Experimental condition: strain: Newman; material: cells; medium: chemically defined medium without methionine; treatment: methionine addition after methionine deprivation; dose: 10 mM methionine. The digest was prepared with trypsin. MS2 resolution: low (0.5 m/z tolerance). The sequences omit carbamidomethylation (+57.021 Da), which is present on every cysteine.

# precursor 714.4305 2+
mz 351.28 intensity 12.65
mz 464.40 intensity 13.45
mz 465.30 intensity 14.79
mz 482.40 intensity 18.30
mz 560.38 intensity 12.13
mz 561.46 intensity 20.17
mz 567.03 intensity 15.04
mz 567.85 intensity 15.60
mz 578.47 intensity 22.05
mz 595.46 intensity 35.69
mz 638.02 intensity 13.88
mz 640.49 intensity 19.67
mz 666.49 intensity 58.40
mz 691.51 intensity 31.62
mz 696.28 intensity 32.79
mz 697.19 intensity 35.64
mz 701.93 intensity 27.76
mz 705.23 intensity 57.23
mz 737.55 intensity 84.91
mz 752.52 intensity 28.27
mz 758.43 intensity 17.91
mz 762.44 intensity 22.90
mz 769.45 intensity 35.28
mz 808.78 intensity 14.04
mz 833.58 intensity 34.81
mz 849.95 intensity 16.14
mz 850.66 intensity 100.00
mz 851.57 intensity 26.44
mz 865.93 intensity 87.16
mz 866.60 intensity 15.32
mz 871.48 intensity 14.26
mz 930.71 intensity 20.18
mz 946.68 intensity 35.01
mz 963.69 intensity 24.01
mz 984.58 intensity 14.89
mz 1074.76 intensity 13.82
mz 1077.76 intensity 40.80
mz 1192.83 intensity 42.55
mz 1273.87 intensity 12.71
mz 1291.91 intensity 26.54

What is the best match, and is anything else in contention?
1. K(+8.01)VDNLLAAIQQAK(+8.01)	near certain, 99%

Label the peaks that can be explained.
351.28: b3
464.40: y4-H2O
465.30: b4
482.40: y4
560.38: b5-H2O
561.46: b5-NH3
578.47: b5
595.46: y5
666.49: y6
691.51: b6
705.23: precursor-H2O^2
737.55: y7
762.44: b7
833.58: b8
850.66: y8
851.57: y8 isotope
946.68: b9
963.69: y9
1074.76: b10
1077.76: y10
1192.83: y11
1273.87: b12
1291.91: y12

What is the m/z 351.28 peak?
The annotation at m/z 351.28 is b3, which stands for the first 3 residues (KVD), charge 1+.

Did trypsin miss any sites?
It has none.